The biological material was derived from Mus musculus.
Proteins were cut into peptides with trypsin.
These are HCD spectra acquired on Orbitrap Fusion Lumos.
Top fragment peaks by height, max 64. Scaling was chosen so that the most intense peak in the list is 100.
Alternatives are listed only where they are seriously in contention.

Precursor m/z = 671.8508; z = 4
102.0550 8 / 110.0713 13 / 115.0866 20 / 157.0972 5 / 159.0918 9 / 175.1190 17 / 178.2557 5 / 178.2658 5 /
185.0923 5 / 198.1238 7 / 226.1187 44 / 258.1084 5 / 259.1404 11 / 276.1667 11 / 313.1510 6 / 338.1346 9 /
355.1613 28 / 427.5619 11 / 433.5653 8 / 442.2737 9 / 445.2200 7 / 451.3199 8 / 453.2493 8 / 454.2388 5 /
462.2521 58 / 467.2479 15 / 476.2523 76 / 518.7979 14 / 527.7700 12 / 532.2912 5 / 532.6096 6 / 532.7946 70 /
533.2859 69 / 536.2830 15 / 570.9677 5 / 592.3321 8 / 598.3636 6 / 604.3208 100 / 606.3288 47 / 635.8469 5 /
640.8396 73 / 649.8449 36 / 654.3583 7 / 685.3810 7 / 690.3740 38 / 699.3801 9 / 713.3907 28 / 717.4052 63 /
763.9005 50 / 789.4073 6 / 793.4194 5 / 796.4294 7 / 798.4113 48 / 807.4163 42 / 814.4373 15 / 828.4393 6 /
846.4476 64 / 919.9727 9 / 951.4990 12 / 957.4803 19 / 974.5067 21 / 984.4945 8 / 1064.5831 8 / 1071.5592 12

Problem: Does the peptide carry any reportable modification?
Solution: Yes, a TMTpro tag on the N-terminus.

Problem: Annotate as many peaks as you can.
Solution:
175.1190: y1 +R
276.1667: y2 +T
533.2859: y4 +AW
604.3208: y5 +A
717.4052: y6 +L
846.4476: y7 +E
974.5067: y8 +Q
1071.5592: y9 +P
536.2830: y9++
442.2737: b1 +[TMTpro]-H
598.3636: b3 +GV
713.3907: b4 +D
814.4373: b5 +T
951.4990: b6 +H
476.2523: b6++
1064.5831: b7 +L
532.7946: b7++
606.3288: b8++ +F
649.8449: b9++ +S
433.5653: b9+++
699.3801: b10++ +V
763.9005: b11++ +E
807.4163: b12++ +S
570.9677: b13+++ +P
919.9727: b14++ +Q
984.4945: b15++ +E
259.1404: y2-NH3
445.2200: y3-NH3
828.4393: y7-H2O
957.4803: y8-NH3
527.7700: y9-NH3++
796.4294: b5-H2O
467.2479: b6-H2O++
640.8396: b9-H2O++
690.3740: b10-H2O++
798.4113: b12-H2O++
157.0972: int. GV
185.0923: int. SP
198.1238: int. PQ-CO
226.1187: int. PQ
258.1084: int. QE
313.1510: int. SPQ
355.1613: int. PQE
102.0550: imm. E
110.0713: imm. H
159.0918: imm. W

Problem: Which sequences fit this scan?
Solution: [TMTpro]-HGVDTHLFSVESPQELAAWTR (confident)

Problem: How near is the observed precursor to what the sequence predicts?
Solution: The calculated m/z comes out at 671.8493, for an error of +2.3 ppm.